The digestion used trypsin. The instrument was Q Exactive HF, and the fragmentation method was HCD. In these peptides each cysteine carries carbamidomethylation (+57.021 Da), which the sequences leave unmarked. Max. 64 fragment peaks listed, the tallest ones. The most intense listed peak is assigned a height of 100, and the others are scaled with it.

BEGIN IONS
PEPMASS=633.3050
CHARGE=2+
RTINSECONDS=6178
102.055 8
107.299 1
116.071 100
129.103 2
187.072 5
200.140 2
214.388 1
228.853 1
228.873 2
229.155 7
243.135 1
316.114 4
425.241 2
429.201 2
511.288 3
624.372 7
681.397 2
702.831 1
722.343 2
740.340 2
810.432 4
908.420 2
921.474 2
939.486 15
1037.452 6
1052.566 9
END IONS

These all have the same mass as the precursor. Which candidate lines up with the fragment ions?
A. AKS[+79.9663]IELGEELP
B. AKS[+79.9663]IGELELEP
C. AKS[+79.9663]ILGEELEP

A

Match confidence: 0.99
Marked peaks: E immonium (102.055); y1 (116.071); internal-GE (187.072); b2 (200.140); y2 (229.155); internal-IE (243.135); internal-GEE (316.114); internal-ELGE (429.201); b5-H3PO4 (511.288); b6-H3PO4 (624.372); b7-H3PO4 (681.397); b6 (722.343); b8-H3PO4 (810.432); b8 (908.420); b9-H3PO4 (939.486); b9 (1037.452); b10-H3PO4 (1052.566)